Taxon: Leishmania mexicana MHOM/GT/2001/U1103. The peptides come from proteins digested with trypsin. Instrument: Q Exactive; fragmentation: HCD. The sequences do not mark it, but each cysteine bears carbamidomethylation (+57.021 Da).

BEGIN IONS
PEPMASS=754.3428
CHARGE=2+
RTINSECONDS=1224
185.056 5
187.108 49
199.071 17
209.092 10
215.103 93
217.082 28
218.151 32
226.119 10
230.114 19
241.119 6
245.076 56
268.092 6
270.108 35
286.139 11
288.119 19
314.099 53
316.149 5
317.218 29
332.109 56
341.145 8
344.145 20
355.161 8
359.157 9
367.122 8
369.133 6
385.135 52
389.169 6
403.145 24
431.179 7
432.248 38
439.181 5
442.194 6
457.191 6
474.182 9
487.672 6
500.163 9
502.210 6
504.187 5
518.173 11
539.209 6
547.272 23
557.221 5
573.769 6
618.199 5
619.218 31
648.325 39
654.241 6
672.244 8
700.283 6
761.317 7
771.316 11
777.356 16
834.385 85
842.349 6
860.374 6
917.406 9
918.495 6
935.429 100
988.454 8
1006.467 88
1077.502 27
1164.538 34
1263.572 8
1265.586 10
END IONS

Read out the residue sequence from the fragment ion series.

Precursor record: m/z 754.3428 | charge 2+ | neutral mass 1506.671 Da.

y series, C-terminal residue first, counted from water plus a proton (19.018):
y2 218.151: +199.133 = a mass that would fit A + K
y3 317.218: +99.067 = V
y4 432.248: +115.030 = D
y5 547.272: +115.024 = D
y6 648.325: +101.053 = T
y7 777.356: +129.031 = E
y8 834.385: +57.029 = G
y9 935.429: +101.044 = T
y10 1006.467: +71.038 = A
y11 1077.502: +71.035 = A
y12 1164.538: +87.036 = S
From the last y ion up to MH+: 343.14 = a gap (residues unknown)

b-ion ladder, read starting at the N-terminus, from a single proton (1.007):
b2 215.103: +214.096 = a mass that would fit D + V
b3 344.145: +129.042 = E
b4 431.179: +87.034 = S
b5 502.210: +71.031 = A
b? 860.374: +358.164 = a gap (residues unknown)

From these steps alone: [gap 214.096]ESAATGETDDV[gap 199.133].

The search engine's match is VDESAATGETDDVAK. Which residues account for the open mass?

VD weighs 214.095, for the gap of 214.096.
AK weighs 199.132, for the gap of 199.133.
Whole peptide: calculated 1506.669 Da, measured 1506.671.

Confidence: 99%
Ions assigned:
- a2, 187.11
- ES-H2O internal, 199.07
- b2, 215.10
- ES internal, 217.08
- y2, 218.15
- SAA internal, 230.11
- DE internal, 245.08
- ESA-H2O internal, 270.11
- DVA internal, 286.14
- ESA internal, 288.12
- DES-H2O internal, 314.10
- a3, 316.15
- y3, 317.22
- DES internal, 332.11
- b3, 344.15
- ESAA internal, 359.16
- TGET internal, 389.17
- DESA internal, 403.15
- b4, 431.18
- y4, 432.25
- b5, 502.21
- y5, 547.27
- y12-H2O++, 573.77
- y6, 648.33
- y7, 777.36
- y8, 834.39
- b9-H2O, 842.35
- b9, 860.37
- y9-H2O, 917.41
- y9, 935.43
- y10-H2O, 988.45
- y10, 1006.47
- y11, 1077.50
- y12, 1164.54